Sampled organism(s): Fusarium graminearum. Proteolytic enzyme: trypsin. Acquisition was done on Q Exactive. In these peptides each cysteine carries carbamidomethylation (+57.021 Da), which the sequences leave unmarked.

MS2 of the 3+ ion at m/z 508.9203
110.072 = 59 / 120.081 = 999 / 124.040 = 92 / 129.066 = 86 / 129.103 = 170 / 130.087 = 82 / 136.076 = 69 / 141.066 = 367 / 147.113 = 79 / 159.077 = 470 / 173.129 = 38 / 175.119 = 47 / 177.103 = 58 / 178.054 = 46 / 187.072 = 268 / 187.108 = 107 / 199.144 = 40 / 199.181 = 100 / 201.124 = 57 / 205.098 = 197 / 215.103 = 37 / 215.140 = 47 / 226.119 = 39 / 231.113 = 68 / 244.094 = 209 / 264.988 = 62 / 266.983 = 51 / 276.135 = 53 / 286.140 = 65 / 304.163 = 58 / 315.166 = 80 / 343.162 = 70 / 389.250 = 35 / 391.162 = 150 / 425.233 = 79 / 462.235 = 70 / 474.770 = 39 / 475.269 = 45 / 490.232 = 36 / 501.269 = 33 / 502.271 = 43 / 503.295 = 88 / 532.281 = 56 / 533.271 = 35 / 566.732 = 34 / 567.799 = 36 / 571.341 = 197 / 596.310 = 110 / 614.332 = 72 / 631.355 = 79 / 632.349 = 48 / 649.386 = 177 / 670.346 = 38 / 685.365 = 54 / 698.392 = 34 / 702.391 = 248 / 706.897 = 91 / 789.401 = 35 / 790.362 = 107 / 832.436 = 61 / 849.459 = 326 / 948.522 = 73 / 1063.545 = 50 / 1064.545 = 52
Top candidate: GEFGADVFAQNNKK
Match probability: 99%
Could also be: none
PTMs: none
Elemental formula: C67H101N19O22
Theoretical neutral mass: 1523.7369 Da
Error: +1.5 ppm
Share of listed intensity explained: 65%
Peaks accounted for: y1 at 147.11, y3 at 389.25, y4 at 503.30, y5 at 631.36, y6 at 702.39, y7 at 849.46, y7^2 at 425.23, y8 at 948.52, y8^2 at 474.77, y9^2 at 532.28, y10^2 at 567.80, y11^2 at 596.31, b2 at 187.07, b4 at 391.16, y1-18 at 129.10, y1-17 at 130.09, y5-17 at 614.33, y6-17 at 685.37, y7-17 at 832.44, a2 at 159.08, internal GA at 129.07, internal FG-28 at 177.10, internal DV-28 at 187.11, internal FG at 205.10, internal DV at 215.10, internal GAD at 244.09, internal FGA at 276.14, internal ADV at 286.14, internal GADV at 343.16, imm. F at 120.08, y8^2 M+1 at 475.27